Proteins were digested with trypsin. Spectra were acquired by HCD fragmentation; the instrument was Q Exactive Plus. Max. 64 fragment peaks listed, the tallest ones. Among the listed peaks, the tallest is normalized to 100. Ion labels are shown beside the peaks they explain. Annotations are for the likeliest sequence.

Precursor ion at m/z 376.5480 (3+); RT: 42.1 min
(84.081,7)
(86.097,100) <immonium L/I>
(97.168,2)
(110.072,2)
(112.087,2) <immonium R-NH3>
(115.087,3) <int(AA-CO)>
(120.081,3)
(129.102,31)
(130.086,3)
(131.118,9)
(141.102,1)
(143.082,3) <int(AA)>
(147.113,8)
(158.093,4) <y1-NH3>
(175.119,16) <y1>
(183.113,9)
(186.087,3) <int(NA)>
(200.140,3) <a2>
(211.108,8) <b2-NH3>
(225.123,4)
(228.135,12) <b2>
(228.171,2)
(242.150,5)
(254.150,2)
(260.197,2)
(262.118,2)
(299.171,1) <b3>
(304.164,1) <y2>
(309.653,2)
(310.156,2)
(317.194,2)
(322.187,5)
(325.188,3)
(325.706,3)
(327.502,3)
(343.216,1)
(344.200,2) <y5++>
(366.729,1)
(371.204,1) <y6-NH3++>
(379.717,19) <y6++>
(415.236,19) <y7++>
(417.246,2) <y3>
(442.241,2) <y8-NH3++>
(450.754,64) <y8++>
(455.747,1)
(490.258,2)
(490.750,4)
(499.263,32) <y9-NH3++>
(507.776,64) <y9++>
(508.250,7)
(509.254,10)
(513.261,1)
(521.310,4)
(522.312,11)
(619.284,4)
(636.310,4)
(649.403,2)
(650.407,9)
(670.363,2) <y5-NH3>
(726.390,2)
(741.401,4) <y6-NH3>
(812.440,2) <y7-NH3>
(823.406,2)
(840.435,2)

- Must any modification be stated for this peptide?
  No.

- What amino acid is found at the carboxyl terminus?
  R (arginine).

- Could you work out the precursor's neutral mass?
  1126.622 Da, where the mass equals 3 times (m/z − 1.00728).

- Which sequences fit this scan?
  LNAAANRLER
Assignment confidence: 99%